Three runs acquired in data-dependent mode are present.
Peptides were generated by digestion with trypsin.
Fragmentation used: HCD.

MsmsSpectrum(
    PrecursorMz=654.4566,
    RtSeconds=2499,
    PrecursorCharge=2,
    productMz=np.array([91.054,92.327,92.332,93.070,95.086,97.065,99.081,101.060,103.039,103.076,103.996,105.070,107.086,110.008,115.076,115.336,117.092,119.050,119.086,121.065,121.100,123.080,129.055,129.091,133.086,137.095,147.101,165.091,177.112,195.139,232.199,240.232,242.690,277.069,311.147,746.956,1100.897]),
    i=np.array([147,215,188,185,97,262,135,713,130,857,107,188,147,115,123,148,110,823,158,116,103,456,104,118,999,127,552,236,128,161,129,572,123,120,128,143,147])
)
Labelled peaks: -
ID: no peptide assigned